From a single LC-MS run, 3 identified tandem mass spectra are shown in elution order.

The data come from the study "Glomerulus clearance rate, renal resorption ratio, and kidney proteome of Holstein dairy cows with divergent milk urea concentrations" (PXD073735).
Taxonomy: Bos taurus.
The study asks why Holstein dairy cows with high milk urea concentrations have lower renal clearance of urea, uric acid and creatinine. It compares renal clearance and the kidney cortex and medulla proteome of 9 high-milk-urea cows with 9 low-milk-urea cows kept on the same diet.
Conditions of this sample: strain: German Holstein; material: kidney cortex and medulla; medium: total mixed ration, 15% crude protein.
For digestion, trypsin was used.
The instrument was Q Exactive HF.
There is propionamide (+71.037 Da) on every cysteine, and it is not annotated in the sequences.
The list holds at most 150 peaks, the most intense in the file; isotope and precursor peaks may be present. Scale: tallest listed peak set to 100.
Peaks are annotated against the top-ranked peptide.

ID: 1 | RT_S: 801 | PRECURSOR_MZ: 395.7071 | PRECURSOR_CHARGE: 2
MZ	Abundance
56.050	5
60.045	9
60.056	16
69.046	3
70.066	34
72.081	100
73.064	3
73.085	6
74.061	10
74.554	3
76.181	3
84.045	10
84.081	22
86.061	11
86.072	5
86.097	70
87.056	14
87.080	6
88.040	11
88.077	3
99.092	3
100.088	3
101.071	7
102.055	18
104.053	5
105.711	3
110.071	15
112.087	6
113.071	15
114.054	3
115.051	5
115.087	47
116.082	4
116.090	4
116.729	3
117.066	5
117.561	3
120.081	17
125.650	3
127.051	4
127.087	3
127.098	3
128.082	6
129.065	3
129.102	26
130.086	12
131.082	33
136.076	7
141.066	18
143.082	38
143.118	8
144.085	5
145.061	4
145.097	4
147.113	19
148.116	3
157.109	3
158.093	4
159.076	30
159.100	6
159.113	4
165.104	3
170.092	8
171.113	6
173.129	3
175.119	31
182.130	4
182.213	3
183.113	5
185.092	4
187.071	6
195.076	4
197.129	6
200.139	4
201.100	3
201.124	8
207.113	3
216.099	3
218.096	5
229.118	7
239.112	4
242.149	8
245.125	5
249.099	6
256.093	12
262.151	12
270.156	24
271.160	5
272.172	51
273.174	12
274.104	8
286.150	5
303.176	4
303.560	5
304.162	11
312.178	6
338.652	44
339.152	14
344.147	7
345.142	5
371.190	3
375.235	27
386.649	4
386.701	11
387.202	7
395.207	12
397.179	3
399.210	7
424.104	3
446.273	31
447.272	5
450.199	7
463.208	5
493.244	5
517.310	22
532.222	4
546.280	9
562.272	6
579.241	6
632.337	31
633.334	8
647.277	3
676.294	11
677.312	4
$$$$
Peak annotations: y1 +R at 175.119, y2 +S at 262.151, y3 +L at 375.235, y4 +A at 446.273, y5 +A at 517.310, y6 +D at 632.337, b2 +GT at 159.076, b3 +D at 274.104, b4 +A at 345.142, y1-H2O at 157.109, y1-NH3 at 158.093, y2-NH3 at 245.125, b2-H2O at 141.066, b3-H2O at 256.093, a2 at 131.082, precursor-H2O++ at 386.701, immonium S at 60.045, immonium T at 74.061, immonium L/I at 86.097, immonium D at 88.040, immonium R-NH3 at 112.087, precursor-H2O++ isotope at 387.202, y4 isotope at 447.272, y6 isotope at 633.334
Sequences that fit:
  GTDAALSR 0.99
Share of listed intensity explained: 30%
Bonds covered: 6 of 7
Observed mass: 789.400 Da

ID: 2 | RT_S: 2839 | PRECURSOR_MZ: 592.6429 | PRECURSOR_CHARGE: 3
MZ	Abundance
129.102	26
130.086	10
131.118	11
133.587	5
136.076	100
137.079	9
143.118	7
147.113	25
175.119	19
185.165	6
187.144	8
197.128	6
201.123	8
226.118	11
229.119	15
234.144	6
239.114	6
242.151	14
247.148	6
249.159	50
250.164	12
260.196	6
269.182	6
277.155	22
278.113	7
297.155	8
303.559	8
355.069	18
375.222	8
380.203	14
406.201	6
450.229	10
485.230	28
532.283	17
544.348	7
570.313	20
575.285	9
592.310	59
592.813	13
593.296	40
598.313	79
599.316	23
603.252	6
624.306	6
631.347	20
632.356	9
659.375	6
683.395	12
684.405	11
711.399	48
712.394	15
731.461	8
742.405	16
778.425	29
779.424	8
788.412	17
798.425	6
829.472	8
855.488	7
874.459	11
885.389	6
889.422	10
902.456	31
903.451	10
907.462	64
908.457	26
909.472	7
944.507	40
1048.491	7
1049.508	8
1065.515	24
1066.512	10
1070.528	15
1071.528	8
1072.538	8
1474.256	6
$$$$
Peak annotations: y1 +K at 147.113, y2 +I at 260.196, y3++ +I at 187.144, y5 +NG at 544.348, y6 +D at 659.375, y7 +E at 788.412, y8 +N at 902.456, y9 +Y at 1065.515, b4 at 485.230, b5 +I at 598.313, b6 +I at 711.399, b7 +Y at 874.459, y1-H2O at 129.102, y1-NH3 at 130.086, y9-NH3 at 1048.491, immonium Y at 136.076, immonium Y isotope at 137.079, b5 isotope at 599.316, y8 isotope at 903.451, y9 isotope at 1066.512
Sequences that fit:
  RGPCIIYNEDNGIIK 0.99
Share of listed intensity explained: 38%
Bonds covered: 10 of 14
Observed mass: 1774.907 Da

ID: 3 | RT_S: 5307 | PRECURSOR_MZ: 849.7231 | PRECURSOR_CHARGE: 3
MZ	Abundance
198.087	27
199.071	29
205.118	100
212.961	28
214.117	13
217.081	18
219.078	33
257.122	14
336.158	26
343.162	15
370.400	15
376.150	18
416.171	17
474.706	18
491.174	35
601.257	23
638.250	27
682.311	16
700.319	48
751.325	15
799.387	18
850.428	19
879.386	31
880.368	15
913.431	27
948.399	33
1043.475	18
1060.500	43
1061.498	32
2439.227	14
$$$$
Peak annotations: y2 +SV at 205.118, y3 +M at 336.158, b2 +DT at 217.081, b4 +AQ at 416.171, b6 +QG at 601.257, b7 +V at 700.319, b8 +V at 799.387, b9 +N at 913.431, b10 +F at 1060.500, b2-H2O at 199.071, b7-H2O at 682.311, b10-NH3 at 1043.475, int. VN at 214.117, int. MS at 219.078, int. QQ at 257.122, int. PYD at 376.150, int. PYDD at 491.174, int. PYDDFI at 751.325, b10 isotope at 1061.498
Sequences that fit:
  DTAQQGVVNFPYDDFIQCVMSV 0.90
Share of listed intensity explained: 69%
Bonds covered: 9 of 21
From protein: Sorcin (SRI, F6QQY9)
Taxon: Bos taurus
Observed mass: 2546.147 Da